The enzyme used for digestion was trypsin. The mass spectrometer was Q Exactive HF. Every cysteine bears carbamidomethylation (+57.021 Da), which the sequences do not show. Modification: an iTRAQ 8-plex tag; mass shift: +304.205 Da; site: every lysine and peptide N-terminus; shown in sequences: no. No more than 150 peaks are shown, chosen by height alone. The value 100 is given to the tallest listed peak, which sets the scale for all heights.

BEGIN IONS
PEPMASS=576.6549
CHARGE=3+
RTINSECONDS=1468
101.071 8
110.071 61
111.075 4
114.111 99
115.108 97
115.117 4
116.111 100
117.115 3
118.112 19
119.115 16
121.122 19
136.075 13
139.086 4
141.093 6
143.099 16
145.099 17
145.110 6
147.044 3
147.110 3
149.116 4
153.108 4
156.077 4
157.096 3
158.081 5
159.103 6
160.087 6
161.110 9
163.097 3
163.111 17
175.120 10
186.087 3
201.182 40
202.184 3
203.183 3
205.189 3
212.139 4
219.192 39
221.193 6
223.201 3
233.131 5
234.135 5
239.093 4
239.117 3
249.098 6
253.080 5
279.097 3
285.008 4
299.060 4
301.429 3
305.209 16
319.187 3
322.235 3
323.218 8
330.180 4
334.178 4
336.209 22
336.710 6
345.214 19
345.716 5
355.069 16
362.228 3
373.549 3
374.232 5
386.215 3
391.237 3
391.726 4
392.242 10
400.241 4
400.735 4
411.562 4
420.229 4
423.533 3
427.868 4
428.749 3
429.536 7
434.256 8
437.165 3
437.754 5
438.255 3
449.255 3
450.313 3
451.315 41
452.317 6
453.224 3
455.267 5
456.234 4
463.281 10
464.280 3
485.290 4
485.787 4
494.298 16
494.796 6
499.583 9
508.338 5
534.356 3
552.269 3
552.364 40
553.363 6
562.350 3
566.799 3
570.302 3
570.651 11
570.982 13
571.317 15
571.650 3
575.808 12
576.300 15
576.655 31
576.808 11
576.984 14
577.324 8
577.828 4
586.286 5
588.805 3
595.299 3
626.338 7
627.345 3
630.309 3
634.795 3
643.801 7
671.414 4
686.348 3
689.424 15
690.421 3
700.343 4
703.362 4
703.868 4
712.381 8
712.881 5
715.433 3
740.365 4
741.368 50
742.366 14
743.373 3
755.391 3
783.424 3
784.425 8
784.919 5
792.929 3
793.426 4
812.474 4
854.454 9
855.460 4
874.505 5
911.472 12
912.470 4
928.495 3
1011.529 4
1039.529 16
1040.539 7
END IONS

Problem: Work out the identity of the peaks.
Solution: y1 +K (451.315), y2 +T (552.364), y3 +H (689.424), y3(2+) (345.214), y5 +GQ (874.505), y5(2+) (437.754), y6(2+) +L (494.298), b1 +S (392.242), b2 +A (463.281), b3 +Y (626.338), b4 +D (741.368), b5 +L (854.454), b6 +G (911.472), b7 +Q (1039.529), b8(2+) +H (588.805), y2-H2O (534.356), y3-H2O (671.414), y3-H2O(2+) (336.209), y4-H2O(2+) (400.241), y4-NH3(2+) (400.735), y5-H2O(2+) (428.749), y6-H2O(2+) (485.290), y6-NH3(2+) (485.787), b9-H2O(2+) (630.309), a7 (1011.529), prec-H2O(3+) (570.651), prec-NH3(3+) (570.982), prec(3+) (576.655), internal GQ (186.087), internal YD (279.097), Imm-Q (101.071), Imm-H (110.071), Imm-Y (136.075), tag ion (305.209), reporter ion (114.111), reporter ion (115.108), reporter ion (115.117), reporter ion (116.111), reporter ion (117.115), reporter ion (118.112), reporter ion (119.115), reporter ion (121.122), Imm-H isotope (111.075), y3-H2O(2+) isotope (336.710), y3(2+) isotope (345.716), y5(2+) isotope (438.255), y1 isotope (452.317), y6(2+) isotope (494.796), y2 isotope (553.363), prec-NH3(3+) isotope (571.317), prec-NH3(3+) 2nd isotope (571.650), b3 isotope (627.345), b4 isotope (742.366), b4 2nd isotope (743.373), b5 isotope (855.460), b6 isotope (912.470), b7 isotope (1040.539)

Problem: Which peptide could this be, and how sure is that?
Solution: SAYDLGQHTK
Confidence: 99%

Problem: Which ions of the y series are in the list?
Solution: y1, y2, y3, y5 and y6.

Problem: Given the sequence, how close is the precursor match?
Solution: Using the theoretical m/z of 576.6561, one obtains an error of -2.0 ppm.